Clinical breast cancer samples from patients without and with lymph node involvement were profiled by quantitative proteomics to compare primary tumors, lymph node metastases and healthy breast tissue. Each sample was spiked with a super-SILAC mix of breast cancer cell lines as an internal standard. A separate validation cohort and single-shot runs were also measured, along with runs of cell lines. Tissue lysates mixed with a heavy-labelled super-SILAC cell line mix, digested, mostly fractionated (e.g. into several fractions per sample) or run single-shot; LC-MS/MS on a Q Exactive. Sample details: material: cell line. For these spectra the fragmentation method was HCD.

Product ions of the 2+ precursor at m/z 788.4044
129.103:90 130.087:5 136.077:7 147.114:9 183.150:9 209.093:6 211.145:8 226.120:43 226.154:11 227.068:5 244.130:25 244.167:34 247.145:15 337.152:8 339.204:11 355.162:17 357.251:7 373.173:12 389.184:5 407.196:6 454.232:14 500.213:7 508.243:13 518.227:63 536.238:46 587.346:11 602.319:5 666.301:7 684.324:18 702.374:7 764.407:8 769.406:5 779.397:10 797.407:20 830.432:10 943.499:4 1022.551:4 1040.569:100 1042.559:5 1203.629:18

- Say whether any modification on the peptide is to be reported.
  Yes. Present: acetylation on the N-terminus.

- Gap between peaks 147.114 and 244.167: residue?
  Measured gap 97.053 versus residue mass 97.053: a match to proline (P).

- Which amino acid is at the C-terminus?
  That is lysine (K).

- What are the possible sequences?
  (ac)-SDKYPIQDTELPK
Confidence: confident, 99%
Competing matches: none in contention

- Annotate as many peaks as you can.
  {"1040.569": "y9", "129.103": "y1-H2O", "518.227": "b4-H2O", "536.238": "b4", "244.167": "y2", "244.130": "internal DK", "1203.629": "y10", "684.324": "internal PIQDTE", "355.162": "b3-H2O", "454.232": "internal PIQD", "508.243": "a4", "373.173": "b3", "339.204": "internal PIQ", "226.154": "y2-H2O", "587.346": "y5", "779.397": "prec-H2O 2+", "830.432": "y7", "183.150": "internal PI-CO", "147.114": "y1", "211.145": "internal PI", "357.251": "y3", "702.374": "y6", "136.077": "immonium Y", "407.196": "internal DKY", "227.068": "b2-H2O", "602.319": "y10 2+", "130.087": "y1-NH3", "1022.551": "y9-H2O"}

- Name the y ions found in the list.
  y1, y2, y3, y5, y6, y7, y9 and y10.

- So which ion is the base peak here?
  The signal at m/z 1040.569 is annotated y9: the last 9 residues (PIQDTELPK), charge 1+.

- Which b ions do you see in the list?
  b3 and b4.

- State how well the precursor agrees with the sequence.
  By calculation the m/z is 788.3987, which means an error of +7.3 ppm.